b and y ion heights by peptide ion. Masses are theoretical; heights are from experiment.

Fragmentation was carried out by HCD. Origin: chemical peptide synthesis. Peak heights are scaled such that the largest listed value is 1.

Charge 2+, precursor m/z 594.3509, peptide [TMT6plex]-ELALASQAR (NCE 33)
* 175.119, 1.000 y_1
* 246.156, 0.080 y_2
* 359.213, 0.780 b_1
* 374.215, 0.060 y_3
* 461.247, 0.150 y_4
* 472.297, 0.390 b_2
* 532.284, 0.240 y_5
* 543.334, 0.570 b_3
* 645.368, 0.250 y_6
* 656.418, 0.650 b_4
* 716.405, 0.400 y_7
* 727.455, 0.550 b_5
* 814.487, 0.230 b_6
* 829.489, 0.470 y_8
* 942.546, 0.170 b_7
* 1013.583, 0.220 b_8

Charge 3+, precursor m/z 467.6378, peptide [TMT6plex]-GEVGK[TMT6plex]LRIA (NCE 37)
* 203.139, 0.100 y_2
* 287.192, 0.040 b_1
* 359.240, 0.030 y_3
* 415.295, 0.070 y_5²⁺
* 416.234, 0.430 b_2
* 443.805, 0.070 y_6²⁺
* 465.295, 1.000 b_5²⁺
* 472.324, 0.060 y_4
* 493.340, 0.270 y_7²⁺
* 515.303, 0.090 b_3
* 521.837, 0.440 b_6²⁺
* 557.861, 0.100 y_8²⁺
* 572.324, 0.040 b_4
* 886.604, 0.040 y_6

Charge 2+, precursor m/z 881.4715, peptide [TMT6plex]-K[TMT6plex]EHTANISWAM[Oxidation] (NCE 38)
* 166.053, 0.260 y_1
* 237.090, 0.200 y_2
* 423.170, 0.030 y_3
* 510.202, 0.010 y_4
* 513.311, 0.240 b_5²⁺
* 570.332, 1.000 b_6²⁺
* 587.428, 0.160 b_1
* 626.874, 0.230 b_7²⁺
* 670.390, 0.220 b_8²⁺
* 716.471, 0.120 b_2
* 763.430, 0.040 b_9²⁺
* 853.530, 0.070 b_3
* 954.577, 0.030 b_4
* 1025.614, 0.030 b_5
* 1139.657, 0.110 b_6
* 1252.741, 0.030 b_7
* 1339.773, 0.020 b_8

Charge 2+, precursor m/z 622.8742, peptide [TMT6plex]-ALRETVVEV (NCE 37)
* 118.086, 0.120 y_1
* 247.129, 0.110 y_2
* 301.207, 0.090 b_1
* 346.197, 0.030 y_3
* 350.221, 0.110 b_4²⁺
* 400.745, 0.290 b_5²⁺
* 450.279, 0.460 b_6²⁺
* 499.813, 0.640 b_7²⁺
* 564.335, 1.000 b_8²⁺
* 570.393, 0.030 b_3
* 699.435, 0.020 b_4
* 800.483, 0.050 b_5
* 831.457, 0.030 y_7
* 899.551, 0.200 b_6
* 944.541, 0.070 y_8
* 998.620, 0.130 b_7
* 1127.662, 0.040 b_8

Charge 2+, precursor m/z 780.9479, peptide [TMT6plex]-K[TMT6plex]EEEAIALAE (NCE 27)
* 148.060, 0.020 y_1
* 219.098, 0.070 y_2
* 332.182, 0.020 y_3
* 403.219, 0.010 y_4
* 523.300, 0.210 b_5²⁺
* 579.842, 0.380 b_6²⁺
* 615.361, 1.000 b_7²⁺
* 671.903, 0.580 b_8²⁺
* 707.421, 0.300 b_9²⁺
* 974.556, 0.010 b_4
* 1045.593, 0.030 b_5
* 1158.677, 0.040 b_6
* 1229.714, 0.050 b_7

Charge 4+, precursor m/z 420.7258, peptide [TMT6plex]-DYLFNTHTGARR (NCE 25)
* 175.119, 0.080 y_1
* 233.133, 0.020 y_6³⁺
* 266.816, 0.040 y_7³⁺
* 280.667, 0.040 y_5²⁺
* 304.830, 0.040 y_8³⁺
* 345.197, 0.140 b_1
* 349.196, 0.170 y_6²⁺
* 353.853, 0.100 y_9³⁺
* 399.720, 0.330 y_7²⁺
* 456.742, 1.000 y_8²⁺
* 459.279, 0.020 y_4
* 508.260, 0.840 b_2
* 530.276, 0.720 y_9²⁺
* 560.326, 0.030 y_5
* 586.818, 0.020 y_10²⁺
* 621.345, 0.710 b_3
* 768.413, 0.100 b_4
* 882.456, 0.030 b_5

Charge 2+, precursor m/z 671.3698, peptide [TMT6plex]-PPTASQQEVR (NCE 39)
* 175.119, 0.950 y_1
* 274.187, 1.000 y_2
* 327.223, 0.090 b_1
* 403.230, 0.070 y_3
* 525.323, 0.120 b_3
* 596.361, 0.280 b_4
* 659.347, 0.090 y_5
* 683.393, 0.240 b_5
* 746.379, 0.100 y_6
* 811.451, 0.270 b_6
* 817.416, 0.110 y_7
* 939.510, 0.200 b_7
* 1015.517, 0.700 y_9
* 1068.552, 0.450 b_8

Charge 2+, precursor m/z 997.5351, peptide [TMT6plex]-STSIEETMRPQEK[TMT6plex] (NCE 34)
* 317.202, 0.440 b_1
* 376.276, 0.610 y_1
* 418.250, 0.280 b_2
* 505.282, 0.220 b_3
* 559.813, 0.250 y_7²⁺
* 618.366, 0.350 b_4
* 624.334, 0.220 y_8²⁺
* 632.824, 0.220 b_9²⁺
* 730.430, 1.000 y_4
* 747.409, 0.420 b_5
* 809.901, 0.580 b_12²⁺
* 876.451, 0.460 b_6
* 977.499, 0.260 b_7
* 1118.619, 0.210 y_7
* 1247.661, 0.450 y_8
* 1264.641, 0.230 b_9
* 1376.704, 0.480 y_9
* 1489.788, 0.300 y_10
* 1618.794, 0.190 b_12
* 1677.868, 0.260 y_12

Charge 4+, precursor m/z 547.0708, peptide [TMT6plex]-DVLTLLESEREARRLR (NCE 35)
* 175.119, 0.250 y_1
* 319.534, 0.125 y_7³⁺
* 336.225, 0.625 y_5²⁺
* 345.197, 0.250 b_1
* 391.558, 0.125 y_9³⁺
* 444.266, 0.250 b_2
* 543.318, 1.000 y_8²⁺
* 557.350, 0.250 b_3
* 614.362, 0.125 y_15³⁺
* 658.397, 0.250 b_4
* 757.917, 0.250 b_11²⁺

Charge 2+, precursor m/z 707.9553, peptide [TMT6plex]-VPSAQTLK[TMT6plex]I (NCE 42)
* 329.239, 1.000 b_1
* 426.291, 0.020 b_2
* 489.360, 0.400 y_2
* 495.313, 0.010 y_7²⁺
* 513.323, 0.050 b_3
* 543.840, 0.010 y_8²⁺
* 584.361, 0.050 b_4
* 602.444, 0.190 y_3
* 642.408, 0.030 b_8²⁺
* 703.492, 0.200 y_4
* 712.419, 0.070 b_5
* 813.467, 0.060 b_6
* 831.550, 0.060 y_5
* 902.587, 0.060 y_6
* 926.551, 0.040 b_7
* 989.619, 0.070 y_7
* 1086.672, 0.450 y_8

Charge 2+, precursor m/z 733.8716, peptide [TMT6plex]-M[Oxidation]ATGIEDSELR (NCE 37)
* 175.119, 0.540 y_1
* 288.203, 0.880 y_2
* 377.206, 0.110 b_1
* 417.246, 0.040 y_3
* 448.243, 0.040 b_2
* 504.278, 1.000 y_4
* 549.290, 0.050 b_3
* 606.312, 0.070 b_4
* 619.305, 0.200 y_5
* 719.396, 0.070 b_5
* 748.347, 0.060 y_6
* 848.439, 0.030 b_6
* 861.431, 0.040 y_7
* 918.453, 0.330 y_8
* 963.465, 0.060 b_7
* 1019.500, 0.160 y_9
* 1050.497, 0.020 b_8
* 1090.537, 0.350 y_10
* 1179.540, 0.050 b_9
* 1292.624, 0.010 b_10

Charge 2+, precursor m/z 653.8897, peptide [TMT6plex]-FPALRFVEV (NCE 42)
* 118.086, 0.050 y_1
* 377.239, 1.000 b_1
* 407.760, 0.410 b_5²⁺
* 474.291, 0.070 b_2
* 481.295, 0.110 b_6²⁺
* 530.829, 0.080 b_7²⁺
* 545.328, 0.700 b_3
* 595.350, 0.080 b_8²⁺
* 649.367, 0.080 y_5
* 658.413, 0.280 b_4
* 762.451, 0.060 y_6
* 833.488, 0.080 y_7
* 930.541, 0.880 y_8